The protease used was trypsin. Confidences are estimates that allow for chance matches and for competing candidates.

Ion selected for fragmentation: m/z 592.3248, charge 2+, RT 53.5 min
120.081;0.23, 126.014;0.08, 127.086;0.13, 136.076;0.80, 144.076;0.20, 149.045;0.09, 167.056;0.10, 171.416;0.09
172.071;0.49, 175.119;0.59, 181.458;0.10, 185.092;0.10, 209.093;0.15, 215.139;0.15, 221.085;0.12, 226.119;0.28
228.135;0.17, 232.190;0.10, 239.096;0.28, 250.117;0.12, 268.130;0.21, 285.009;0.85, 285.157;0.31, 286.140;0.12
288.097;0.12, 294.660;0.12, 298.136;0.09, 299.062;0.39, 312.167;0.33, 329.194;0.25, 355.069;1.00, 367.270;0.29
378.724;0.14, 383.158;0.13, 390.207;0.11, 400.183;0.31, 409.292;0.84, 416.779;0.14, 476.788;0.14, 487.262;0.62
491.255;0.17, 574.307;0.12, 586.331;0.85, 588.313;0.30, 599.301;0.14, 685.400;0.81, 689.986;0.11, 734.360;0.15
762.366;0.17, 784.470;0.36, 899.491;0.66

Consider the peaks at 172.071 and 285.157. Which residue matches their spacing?
It works out to 113.086, which fits leucine or isoleucine (L/I) (residue mass 113.084).

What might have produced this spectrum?
NGLDVVVGTPGR, 0.99

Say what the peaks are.
a2 144.08; b2 172.07; y1 175.12; b3-NH3 268.13; b3 285.16; internal GLD 286.14; y3-NH3 312.17; y3 329.19; b4-NH3 383.16; b4 400.18; y5 487.26; y6 586.33; y7 685.40; y8 784.47; y9 899.49

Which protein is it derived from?
RNA helicase (PTSG_07169, F2UE95, Salpingoeca rosetta), residues 236 to 247.

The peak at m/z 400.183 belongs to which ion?
Ion: b4. m/z: 400.183. Corresponds to the first 4 residues (NGLD), charge 1+.